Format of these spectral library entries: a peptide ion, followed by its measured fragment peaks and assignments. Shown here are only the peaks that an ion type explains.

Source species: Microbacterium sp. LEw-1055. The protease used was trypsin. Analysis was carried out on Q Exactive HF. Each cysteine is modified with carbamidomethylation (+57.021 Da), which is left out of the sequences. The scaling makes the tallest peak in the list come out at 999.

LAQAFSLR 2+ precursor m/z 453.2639
84.045,156 imm. Q-NH3
86.097,999 imm. L/I
101.071,235 imm. Q
120.081,212 imm. F
157.133,246 a2
158.092,45 y1-NH3
175.119,183 y1
185.128,61 b2
200.104,37 AQ internal
288.204,39 y2
375.233,119 y3
522.302,114 y4
593.339,66 y5
721.397,36 y6
ID confidence: 0.99

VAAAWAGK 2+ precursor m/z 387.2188
72.082,67 imm. V
84.081,281 imm. K-NH3
129.102,303 y1-H2O
130.087,173 y1-NH3
143.118,86 a2
147.113,174 y1
159.092,999 imm. W
242.151,55 b3
257.159,82 y3-H2O
258.146,211 y3-NH3
275.172,149 y3
313.189,50 b4
ID confidence: 0.95

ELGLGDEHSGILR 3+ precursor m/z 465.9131
102.056,333 a1
110.072,999 imm. H
158.093,224 y1-NH3
175.119,723 y1
215.140,858 a2
225.123,397 b2-H2O
288.206,84 y2
458.311,383 y4
492.252,80 y9^2+
545.341,955 y5
682.402,241 y6
811.438,81 y7
983.490,122 y9
ID confidence: 0.99